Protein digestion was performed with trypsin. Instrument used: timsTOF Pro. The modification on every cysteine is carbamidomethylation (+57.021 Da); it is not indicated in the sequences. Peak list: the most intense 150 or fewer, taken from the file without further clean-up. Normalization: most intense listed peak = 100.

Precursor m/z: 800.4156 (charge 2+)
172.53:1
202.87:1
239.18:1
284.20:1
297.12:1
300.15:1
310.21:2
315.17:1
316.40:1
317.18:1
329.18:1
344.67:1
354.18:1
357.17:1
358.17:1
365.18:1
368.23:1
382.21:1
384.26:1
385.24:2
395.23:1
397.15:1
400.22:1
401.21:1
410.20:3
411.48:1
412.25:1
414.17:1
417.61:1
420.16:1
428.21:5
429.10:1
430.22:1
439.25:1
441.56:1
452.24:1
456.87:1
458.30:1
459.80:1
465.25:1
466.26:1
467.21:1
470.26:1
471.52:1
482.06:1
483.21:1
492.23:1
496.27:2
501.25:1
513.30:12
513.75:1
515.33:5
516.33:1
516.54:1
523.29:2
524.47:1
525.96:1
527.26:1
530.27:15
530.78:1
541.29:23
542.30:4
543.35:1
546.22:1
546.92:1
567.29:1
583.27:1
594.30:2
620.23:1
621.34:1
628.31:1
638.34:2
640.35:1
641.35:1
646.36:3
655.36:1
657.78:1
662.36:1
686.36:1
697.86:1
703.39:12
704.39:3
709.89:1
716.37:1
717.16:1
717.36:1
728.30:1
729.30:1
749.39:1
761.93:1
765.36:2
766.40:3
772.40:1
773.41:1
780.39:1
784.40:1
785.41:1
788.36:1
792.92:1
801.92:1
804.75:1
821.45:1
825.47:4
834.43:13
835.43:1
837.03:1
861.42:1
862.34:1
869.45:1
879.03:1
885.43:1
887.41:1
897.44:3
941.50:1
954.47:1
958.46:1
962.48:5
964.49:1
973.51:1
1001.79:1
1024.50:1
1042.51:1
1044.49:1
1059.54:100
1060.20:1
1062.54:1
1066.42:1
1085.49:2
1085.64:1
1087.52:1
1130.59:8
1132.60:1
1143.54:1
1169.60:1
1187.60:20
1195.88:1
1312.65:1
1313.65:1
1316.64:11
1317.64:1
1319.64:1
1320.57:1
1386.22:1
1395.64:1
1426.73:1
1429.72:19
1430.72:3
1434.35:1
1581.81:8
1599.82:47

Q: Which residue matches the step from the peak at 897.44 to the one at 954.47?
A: For a gap of 57.03, the match is glycine (G), with residue mass 57.02.

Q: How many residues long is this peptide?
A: Peptide length = 16 residues.

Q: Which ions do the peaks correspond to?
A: 284.20 = b3; 384.26 = y3-NH3; 395.23 = b4-H2O; 452.24 = b5-H2O; 458.30 = y4; 470.26 = b5; 513.30 = a6; 515.33 = y5; 516.33 = y5 M+1; 523.29 = b6-H2O; 530.27 = y10++; 530.78 = y10++ M+1; 541.29 = b6; 542.30 = b6 M+1; 594.30 = y12++; 638.34 = b7; 646.36 = y6; 686.36 = y7-NH3; 703.39 = y7; 704.39 = y7 M+1; 749.39 = b8-NH3; 766.40 = b8; 834.43 = y8; 835.43 = y8 M+1; 869.45 = a9; 897.44 = b9; 954.47 = b10; 962.48 = y9; 1042.51 = y10-NH3; 1059.54 = y10; 1085.49 = b11; 1130.59 = y11; 1187.60 = y12; 1316.64 = y13; 1317.64 = y13 M+1; 1429.72 = y14; 1430.72 = y14 M+1; 1599.82 = precursor

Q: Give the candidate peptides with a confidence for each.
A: GLLEGAPQMGMGGLIR - 0.99

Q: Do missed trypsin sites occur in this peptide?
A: None.

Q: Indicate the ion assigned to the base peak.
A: The m/z 1059.54 peak is y10, meaning the last 10 residues (PQMGMGGLIR), charge 1+.